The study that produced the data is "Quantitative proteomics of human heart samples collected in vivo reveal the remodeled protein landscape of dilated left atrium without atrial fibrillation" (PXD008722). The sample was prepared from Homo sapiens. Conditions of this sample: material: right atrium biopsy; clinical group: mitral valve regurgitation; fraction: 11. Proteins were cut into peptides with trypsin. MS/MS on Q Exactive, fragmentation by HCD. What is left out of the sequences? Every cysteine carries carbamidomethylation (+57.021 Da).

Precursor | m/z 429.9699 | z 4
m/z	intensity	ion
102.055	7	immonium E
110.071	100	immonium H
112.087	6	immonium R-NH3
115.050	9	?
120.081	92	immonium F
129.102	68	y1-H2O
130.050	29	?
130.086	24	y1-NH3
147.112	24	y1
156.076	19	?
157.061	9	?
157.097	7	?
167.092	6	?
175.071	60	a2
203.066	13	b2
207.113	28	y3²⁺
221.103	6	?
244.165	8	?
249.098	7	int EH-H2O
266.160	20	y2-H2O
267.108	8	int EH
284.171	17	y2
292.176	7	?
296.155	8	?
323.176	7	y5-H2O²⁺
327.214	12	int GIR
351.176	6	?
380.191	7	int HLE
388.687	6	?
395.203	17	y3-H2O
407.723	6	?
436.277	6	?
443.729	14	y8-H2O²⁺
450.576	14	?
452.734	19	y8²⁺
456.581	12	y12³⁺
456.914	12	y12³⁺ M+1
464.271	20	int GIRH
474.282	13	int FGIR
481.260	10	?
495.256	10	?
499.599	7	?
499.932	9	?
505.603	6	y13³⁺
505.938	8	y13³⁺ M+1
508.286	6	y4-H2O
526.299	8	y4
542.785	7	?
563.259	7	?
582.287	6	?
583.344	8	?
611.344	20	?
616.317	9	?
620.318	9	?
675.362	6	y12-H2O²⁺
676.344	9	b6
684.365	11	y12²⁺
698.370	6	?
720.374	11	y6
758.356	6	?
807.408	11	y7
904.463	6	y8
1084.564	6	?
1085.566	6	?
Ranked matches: {"DSFGIRHPSGHLEHK": "high, 99%"}
Mass error: +0.8 ppm; Share of listed intensity explained: 72%; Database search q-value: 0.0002; Protein's organism: Homo sapiens; Neutral mass: 1715.850 Da